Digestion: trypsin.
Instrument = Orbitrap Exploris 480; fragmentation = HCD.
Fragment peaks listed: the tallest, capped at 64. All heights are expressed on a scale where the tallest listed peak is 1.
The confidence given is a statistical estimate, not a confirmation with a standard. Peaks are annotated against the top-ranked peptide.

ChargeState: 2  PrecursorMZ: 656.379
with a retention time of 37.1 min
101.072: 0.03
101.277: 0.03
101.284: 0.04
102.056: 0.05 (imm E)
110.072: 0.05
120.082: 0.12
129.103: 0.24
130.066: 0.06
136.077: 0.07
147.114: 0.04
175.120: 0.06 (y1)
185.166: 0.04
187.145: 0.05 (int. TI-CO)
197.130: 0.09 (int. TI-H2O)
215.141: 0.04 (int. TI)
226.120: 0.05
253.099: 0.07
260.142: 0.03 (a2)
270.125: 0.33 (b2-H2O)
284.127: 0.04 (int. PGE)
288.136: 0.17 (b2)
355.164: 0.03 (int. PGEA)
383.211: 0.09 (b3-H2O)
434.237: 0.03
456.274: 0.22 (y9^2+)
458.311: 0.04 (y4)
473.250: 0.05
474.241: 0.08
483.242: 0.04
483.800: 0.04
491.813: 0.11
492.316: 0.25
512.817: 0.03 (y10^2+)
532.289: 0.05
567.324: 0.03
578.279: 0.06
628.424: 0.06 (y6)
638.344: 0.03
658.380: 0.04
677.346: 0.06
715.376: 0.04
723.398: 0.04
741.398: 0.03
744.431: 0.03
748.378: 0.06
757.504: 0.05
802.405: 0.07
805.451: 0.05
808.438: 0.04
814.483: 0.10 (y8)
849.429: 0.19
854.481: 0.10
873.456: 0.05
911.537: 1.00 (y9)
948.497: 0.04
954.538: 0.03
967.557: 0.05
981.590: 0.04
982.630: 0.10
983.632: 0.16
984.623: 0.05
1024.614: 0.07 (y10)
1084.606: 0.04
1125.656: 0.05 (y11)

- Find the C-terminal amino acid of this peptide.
  R = arginine.

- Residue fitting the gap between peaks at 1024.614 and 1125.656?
  A gap of 101.042 fits threonine (T), residue mass 101.048.

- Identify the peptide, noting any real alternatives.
  WTIPGEAVILGR
Assignment confidence: very high, 99%

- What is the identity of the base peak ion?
  The ion observed at m/z 911.537 is y9. It represents the last 9 residues (PGEAVILGR), charge 1+.

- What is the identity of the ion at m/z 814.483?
  The peak at m/z 814.483 is the ion y8, which here means the last 8 residues (GEAVILGR), charge 1+.

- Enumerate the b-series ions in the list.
  b2.